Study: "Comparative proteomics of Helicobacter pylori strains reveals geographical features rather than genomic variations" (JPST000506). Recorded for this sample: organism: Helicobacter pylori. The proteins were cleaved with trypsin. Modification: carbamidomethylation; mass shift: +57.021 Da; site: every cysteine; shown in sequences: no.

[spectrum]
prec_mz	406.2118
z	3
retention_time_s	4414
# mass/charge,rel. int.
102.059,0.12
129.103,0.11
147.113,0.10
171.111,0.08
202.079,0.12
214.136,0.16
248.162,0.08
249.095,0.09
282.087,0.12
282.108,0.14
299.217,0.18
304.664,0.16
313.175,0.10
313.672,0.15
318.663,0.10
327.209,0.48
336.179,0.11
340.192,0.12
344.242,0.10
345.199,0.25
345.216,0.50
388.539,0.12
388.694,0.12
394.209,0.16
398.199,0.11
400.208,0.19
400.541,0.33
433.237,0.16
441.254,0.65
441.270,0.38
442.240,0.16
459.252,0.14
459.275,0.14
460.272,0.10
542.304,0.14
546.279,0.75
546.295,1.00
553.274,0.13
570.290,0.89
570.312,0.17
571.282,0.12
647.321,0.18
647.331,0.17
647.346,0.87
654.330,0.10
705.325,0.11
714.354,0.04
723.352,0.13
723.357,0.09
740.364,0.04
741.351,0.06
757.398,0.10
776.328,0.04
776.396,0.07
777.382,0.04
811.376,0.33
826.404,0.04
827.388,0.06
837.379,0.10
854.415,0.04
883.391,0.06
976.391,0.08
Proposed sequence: RGLNETSNPTK
Confidence: 99%
Elemental formula: C49H85N17O19
Calculated mass: 1215.6208 Da
Explained intensity: 47%
Cleavages seen: 8 of 10
Precursor neutral mass: 1215.614 Da
Assignments: y1-18 (129.10) | y1 (147.11) | internal-GL (171.11) | y2 (248.16) | a3 (299.22) | b3 (327.21) | b6^2 (336.18) | y3 (345.22) | y7^2 (388.69) | parent-18^3 (400.21) | parent-17^3 (400.54) | b4 (441.25) | y4 (459.25) | a5 (542.30) | y5 (546.30) | b5-17 (553.27) | b5 (570.29) | y6 (647.33) | b6-17 (654.33) | b7-18 (740.36) | b7-17 (741.35) | b8-18 (854.42)